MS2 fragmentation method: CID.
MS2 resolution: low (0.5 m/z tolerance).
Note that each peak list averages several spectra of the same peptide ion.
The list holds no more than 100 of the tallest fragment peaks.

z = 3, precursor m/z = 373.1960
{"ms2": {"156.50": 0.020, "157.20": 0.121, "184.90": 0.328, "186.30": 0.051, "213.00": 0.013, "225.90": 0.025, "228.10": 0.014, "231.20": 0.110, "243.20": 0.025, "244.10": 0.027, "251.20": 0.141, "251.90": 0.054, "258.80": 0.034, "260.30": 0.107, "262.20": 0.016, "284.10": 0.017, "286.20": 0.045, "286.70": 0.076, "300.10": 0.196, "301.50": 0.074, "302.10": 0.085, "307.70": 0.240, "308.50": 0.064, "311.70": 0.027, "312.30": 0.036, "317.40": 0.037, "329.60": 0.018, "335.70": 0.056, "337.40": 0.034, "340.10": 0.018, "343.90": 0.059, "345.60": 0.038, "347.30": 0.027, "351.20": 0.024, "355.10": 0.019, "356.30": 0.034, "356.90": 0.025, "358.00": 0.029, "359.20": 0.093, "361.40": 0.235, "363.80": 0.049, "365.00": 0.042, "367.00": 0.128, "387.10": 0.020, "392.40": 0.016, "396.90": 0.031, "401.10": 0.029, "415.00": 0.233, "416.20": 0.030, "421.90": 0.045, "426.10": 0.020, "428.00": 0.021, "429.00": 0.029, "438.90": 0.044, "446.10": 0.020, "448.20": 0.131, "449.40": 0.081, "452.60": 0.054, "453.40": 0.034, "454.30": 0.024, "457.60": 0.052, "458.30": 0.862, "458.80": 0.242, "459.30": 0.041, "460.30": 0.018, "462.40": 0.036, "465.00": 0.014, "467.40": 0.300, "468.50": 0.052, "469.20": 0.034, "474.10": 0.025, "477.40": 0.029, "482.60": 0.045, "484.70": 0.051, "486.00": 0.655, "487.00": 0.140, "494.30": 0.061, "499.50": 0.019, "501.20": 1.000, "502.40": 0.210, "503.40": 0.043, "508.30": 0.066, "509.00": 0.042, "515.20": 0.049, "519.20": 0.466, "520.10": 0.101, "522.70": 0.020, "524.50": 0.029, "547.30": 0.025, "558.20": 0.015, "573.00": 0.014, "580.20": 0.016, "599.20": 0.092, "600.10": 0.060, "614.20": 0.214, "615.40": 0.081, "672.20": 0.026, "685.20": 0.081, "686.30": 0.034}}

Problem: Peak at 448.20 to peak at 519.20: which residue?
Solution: Observed difference: 71.00. Matching residue: alanine (A). Residue mass: 71.04.

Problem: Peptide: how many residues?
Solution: It contains 11 residues.

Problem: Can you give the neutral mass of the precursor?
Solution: 1116.566 Da, from (m/z − 1.00728) × 3.

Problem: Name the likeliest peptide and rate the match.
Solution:
1. ALDDAIASVDK (prob. 99%)

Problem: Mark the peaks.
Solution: 157.20 -> a(2) | 184.90 -> b(2) | 251.20 -> y(5)-H2O(2+) | 260.30 -> y(5)(2+) | 300.10 -> b(3) or b(6)(2+) | 307.70 -> y(6)-H2O(2+) | 415.00 -> b(4) | 448.20 -> y(4) | 458.30 -> y(9)-H2O(2+) | 467.40 -> y(9)(2+) | 486.00 -> b(5) or b(10)(2+) | 519.20 -> y(5) | 520.10 -> y(5) 13C | 599.20 -> b(6)

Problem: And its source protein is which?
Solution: Flagellin (fliC, P04949), residues 413 to 423.

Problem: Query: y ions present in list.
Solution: y4, y5 and y9.